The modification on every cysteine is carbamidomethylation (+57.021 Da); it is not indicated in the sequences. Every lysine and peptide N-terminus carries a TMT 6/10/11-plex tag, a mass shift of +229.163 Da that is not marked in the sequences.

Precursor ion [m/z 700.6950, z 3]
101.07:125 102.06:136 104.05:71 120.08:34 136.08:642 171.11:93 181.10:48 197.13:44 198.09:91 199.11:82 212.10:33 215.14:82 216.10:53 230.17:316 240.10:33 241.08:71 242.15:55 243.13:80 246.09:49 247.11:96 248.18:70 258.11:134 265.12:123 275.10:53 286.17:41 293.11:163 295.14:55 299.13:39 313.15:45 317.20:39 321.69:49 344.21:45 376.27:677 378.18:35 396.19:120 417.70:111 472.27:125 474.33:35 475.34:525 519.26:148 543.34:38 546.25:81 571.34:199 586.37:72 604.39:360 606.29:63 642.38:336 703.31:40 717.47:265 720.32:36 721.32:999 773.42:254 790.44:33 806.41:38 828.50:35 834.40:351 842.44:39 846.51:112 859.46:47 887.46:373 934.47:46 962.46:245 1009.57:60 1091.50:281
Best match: SSDSDLQEYELEVK [99%]
Mods: only the fixed ones; Calculated mass: 2099.0676 Da; Error: -2.1 ppm; Share of listed intensity explained: 68%; Bond coverage: 12 of 13; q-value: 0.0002; Protein match: Fibronectin type III domain-containing protein 3B (Fndc3b, Q6NWW9); Protein positions: 260-273; Precursor neutral mass: 2099.063 Da
Peak labels:
721.32,b5
376.27,y1
136.08,imm Y
475.34,y2
604.39,y3
834.40,b6
230.17,whole tag
1091.50,b8
717.47,y4
962.46,b7
293.11,EY internal
519.26,b3
102.06,imm E
258.11,QE internal
101.07,imm Q
265.12,EY-CO internal
846.51,y5
215.14,EL-CO internal
243.13,EL internal
586.37,y3-H2O
606.29,b4
1009.57,y6
242.15,LQ internal
275.10,EY-H2O internal
934.47,a7
703.31,b5-H2O
317.20,b1
806.41,a6
828.50,y5-H2O
240.10,QE-H2O internal

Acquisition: The sample material stems from Mus musculus. Experimental condition: material: primary lung fibroblasts; tmt channels: control, hypoosmotic, hyperosmotic, low temperature, high temperature (duplicates) mixed in one run. Proteolysis was carried out with trypsin. For these measurements the instrument was Q Exactive and fragmentation was done by HCD.